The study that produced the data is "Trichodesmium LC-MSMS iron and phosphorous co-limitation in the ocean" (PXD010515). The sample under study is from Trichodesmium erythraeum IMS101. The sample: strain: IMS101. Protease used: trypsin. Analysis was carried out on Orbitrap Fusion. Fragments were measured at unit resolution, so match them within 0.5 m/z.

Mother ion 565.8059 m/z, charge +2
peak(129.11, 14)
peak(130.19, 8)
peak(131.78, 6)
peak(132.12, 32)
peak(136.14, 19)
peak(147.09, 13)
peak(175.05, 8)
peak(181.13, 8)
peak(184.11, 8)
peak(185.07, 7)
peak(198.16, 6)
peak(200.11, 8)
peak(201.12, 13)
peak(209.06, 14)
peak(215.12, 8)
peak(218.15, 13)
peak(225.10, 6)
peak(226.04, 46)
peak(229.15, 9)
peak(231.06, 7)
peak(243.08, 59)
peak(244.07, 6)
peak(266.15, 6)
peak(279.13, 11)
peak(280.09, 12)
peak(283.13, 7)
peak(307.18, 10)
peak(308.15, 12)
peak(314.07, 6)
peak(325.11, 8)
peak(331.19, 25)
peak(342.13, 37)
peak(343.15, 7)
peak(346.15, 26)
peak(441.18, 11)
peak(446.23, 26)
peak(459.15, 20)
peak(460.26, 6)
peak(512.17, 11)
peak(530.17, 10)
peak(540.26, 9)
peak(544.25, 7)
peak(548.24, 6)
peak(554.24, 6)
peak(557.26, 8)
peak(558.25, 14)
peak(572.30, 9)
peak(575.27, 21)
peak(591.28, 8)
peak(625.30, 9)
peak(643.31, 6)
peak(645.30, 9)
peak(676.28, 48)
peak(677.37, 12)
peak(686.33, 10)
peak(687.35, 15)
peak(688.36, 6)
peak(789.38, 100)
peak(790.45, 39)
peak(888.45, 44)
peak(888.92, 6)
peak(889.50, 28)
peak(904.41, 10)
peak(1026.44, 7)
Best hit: NQVLTEDLAK
Confidence: very strong, 99%
Other contenders: none in contention
Modifications: none | Matched intensity: 56% | Cleavages seen: 8 of 9 | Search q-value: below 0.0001 | From protein: DNA-directed RNA polymerase subunit beta' (rpoC2, Q110H3) | Location: 267-276 | Protein's organism: Trichodesmium erythraeum | Measured neutral mass: 1129.597 Da | Residues whose order the peaks leave open: N1-Q2
Peak labels: 129.11 is y_1-H2O | 147.09 is y_1 | 200.11 is y_2-H2O | 201.12 is y_2-NH3 | 215.12 is a_2 | 218.15 is y_2 | 225.10 is b_2-H2O | 226.04 is b_2-NH3 | 243.08 is b_2 | 314.07 is a_3 | 325.11 is b_3-NH3 | 331.19 is y_3 | 342.13 is b_3 | 446.23 is y_4 | 558.25 is y_5-NH3 | 575.27 is y_5 | 676.28 is y_6 | 677.37 is y_6 iso1 | 789.38 is y_7 | 790.45 is y_7 iso1 | 888.45 is y_8